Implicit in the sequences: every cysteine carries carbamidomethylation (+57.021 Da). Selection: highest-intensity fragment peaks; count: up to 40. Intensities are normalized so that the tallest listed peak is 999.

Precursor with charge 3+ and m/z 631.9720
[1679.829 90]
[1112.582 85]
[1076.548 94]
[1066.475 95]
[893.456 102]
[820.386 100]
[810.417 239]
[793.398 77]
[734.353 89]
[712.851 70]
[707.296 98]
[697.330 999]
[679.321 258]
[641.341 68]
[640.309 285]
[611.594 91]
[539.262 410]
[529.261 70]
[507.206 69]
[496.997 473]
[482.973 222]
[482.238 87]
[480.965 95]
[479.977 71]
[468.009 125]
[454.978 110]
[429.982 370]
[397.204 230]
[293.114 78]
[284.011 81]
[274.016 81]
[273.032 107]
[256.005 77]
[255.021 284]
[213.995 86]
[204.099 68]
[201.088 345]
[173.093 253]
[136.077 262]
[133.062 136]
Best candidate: AEDYEVLYTIGTGSYGR 0.99
Elemental formula: C84H124N20O30
Protein: Serine/threonine-protein kinase Nek2 (NEK2, P51955)
Residues: 5-21
Organism: Homo sapiens
Stretches of unproven order: A1-E2, D3-V6, Y8-T9, S14-R17
Interpreted peaks:
- 697.330: y7
- 539.262: y5
- 201.088: b2
- 640.309: y6
- 136.077: immonium Y
- 679.321: y7-H2O
- 173.093: a2
- 810.417: y8
- 397.204: y8-NH3 2+
- 893.456: y9-H2O
- 820.386: b7
- 707.296: b6
- 1066.475: b9-H2O
- 482.238: y4
- 293.114: internal YE
- 793.398: y8-NH3
- 529.261: y10-NH3 2+

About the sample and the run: Sample from Homo sapiens. Proteins were subjected to digestion with trypsin. Spectra were acquired by HCD fragmentation.